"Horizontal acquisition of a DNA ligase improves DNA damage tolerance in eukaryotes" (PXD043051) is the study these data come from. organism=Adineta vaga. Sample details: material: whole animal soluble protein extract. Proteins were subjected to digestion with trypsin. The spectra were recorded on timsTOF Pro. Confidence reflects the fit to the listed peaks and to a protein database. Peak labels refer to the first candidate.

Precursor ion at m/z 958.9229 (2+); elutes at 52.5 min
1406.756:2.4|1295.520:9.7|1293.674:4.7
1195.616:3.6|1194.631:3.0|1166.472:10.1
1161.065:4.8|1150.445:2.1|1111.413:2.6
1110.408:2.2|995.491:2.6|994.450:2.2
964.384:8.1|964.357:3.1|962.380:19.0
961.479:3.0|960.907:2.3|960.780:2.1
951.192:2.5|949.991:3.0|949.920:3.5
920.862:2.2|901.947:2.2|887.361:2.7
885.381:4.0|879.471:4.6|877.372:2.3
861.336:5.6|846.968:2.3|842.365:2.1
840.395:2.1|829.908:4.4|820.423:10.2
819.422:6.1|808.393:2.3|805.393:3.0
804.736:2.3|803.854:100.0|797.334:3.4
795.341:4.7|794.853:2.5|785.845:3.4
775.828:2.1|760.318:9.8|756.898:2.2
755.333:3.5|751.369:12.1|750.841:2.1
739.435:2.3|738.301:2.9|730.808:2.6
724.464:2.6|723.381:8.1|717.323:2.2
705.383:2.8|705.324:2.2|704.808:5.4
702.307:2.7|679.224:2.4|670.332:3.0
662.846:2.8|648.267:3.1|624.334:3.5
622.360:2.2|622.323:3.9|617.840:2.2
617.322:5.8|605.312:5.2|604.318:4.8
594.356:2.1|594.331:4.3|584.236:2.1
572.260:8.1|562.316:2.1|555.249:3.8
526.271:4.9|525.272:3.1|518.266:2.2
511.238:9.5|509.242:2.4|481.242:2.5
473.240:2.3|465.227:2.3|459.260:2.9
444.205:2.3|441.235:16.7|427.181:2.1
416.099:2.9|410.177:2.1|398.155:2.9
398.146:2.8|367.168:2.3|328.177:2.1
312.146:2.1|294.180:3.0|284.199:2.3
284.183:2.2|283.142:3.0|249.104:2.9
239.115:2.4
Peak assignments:
ion	m/z
a2	283.14
y3-NH3	427.18
int(PTLE)	441.24
y3	444.21
b4	509.24
y4	572.26
a5	594.33
b5-H2O	604.32
b5	622.32
y10++	648.27
y11++	704.81
b6	751.37
y12++	755.33
y13-H2O++	794.85
y13-NH3++	795.34
y13++	803.85
b7	808.39
y6	861.34
y14++	885.38
precursor-H2O++	949.92
y7	962.38
y9	1166.47
y10	1295.52
Call: FYPTLEGFTC[Carbamidomethyl]EQC[Carbamidomethyl]HK (0.99)
Chemical formula: C85H121N21O26S2
Explained intensity: 48%
Cleavages seen: 11 of 14
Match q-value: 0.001
Observed mass: 1915.831 Da
Cleavage: one end was not made by the enzyme
Order not fixed by the main ion series: C10-E11, C13-K15